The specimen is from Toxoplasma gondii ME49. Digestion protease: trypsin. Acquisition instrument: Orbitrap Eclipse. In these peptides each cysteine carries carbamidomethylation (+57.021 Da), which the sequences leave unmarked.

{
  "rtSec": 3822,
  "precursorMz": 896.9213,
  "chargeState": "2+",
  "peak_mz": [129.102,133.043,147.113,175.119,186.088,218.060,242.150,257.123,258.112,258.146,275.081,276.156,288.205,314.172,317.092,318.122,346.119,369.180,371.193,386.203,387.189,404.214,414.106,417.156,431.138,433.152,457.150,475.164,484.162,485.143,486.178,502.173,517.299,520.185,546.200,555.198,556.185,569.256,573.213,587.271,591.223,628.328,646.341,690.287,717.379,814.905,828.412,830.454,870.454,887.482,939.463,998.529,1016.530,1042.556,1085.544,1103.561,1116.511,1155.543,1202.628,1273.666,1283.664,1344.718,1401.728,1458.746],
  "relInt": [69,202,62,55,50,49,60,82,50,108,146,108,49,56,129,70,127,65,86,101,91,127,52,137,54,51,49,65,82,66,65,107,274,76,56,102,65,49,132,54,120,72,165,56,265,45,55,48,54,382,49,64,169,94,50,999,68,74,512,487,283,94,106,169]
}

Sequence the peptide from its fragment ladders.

The precursor has m/z 896.9213 and charge 2+, which gives a neutral mass of 1791.828 Da.

y ladder, starting at 19.018 for water plus a proton, read from the C-terminus:
y1 147.113: +128.095 = K
y2 276.156: +129.043 = E
y3 404.214: +128.058 = Q
y4 517.299: +113.085 = L/I
y5 646.341: +129.042 = E
y6 717.379: +71.038 = A
y8 887.482: +170.103 = maybe A + V, or G + L/I; order not shown
y9 1016.530: +129.048 = E
y10 1103.561: +87.031 = S
y11 1202.628: +99.067 = V
y12 1273.666: +71.038 = A
y? 1401.728: +128.062 = maybe Q, or A + G; order not shown
y? 1458.746: +57.018 = G
From the final y ion to the full peptide (MH+): 334.09 = unidentified residues

b series (read from the N-terminus; start 1.007, a proton):
b? 520.185: +519.178 = unidentified residues
b? 591.223: +71.038 = A
b? 690.287: +99.064 = V

Reading, N- to C-terminus: [334.09]G[128.062]AVSE[170.103]AELQEK (unresolved stretches are given as masses). Read L as L or I.

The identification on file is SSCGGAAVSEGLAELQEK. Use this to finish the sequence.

334.09: SSC(cam), 334.095 by calculation
128.062: GA, 128.059 by calculation
170.103: GL, 170.106 by calculation
Its calculated mass is 1791.831 Da, and the precursor gives 1791.828.

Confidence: very high
Interpreted peaks:
* 129.102 = y(1)-H2O
* 133.043 = imm(C(cam))
* 147.113 = y(1)
* 186.088 = int GGA
* 218.060 = int CG
* 242.150 = int LQ
* 257.123 = int GGAA
* 258.146 = y(2)-H2O
* 275.081 = int CGG
* 276.156 = y(2)
* 314.172 = int LAE
* 317.092 = b(3)-H2O
* 346.119 = int CGGA
* 371.193 = int ELQ
* 386.203 = y(3)-H2O
* 387.189 = y(3)-NH3
* 404.214 = y(3)
* 431.138 = b(5)-H2O
* 502.173 = b(6)-H2O
* 517.299 = y(4)
* 520.185 = b(6)
* 573.213 = b(7)-H2O
* 591.223 = b(7)
* 628.328 = y(5)-H2O
* 646.341 = y(5)
* 690.287 = b(8)
* 717.379 = y(6)
* 870.454 = y(8)-NH3
* 887.482 = y(8)
* 1016.530 = y(9)
* 1085.544 = y(10)-H2O
* 1103.561 = y(10)
* 1202.628 = y(11)
* 1273.666 = y(12)
* 1401.728 = y(14)
* 1458.746 = y(15)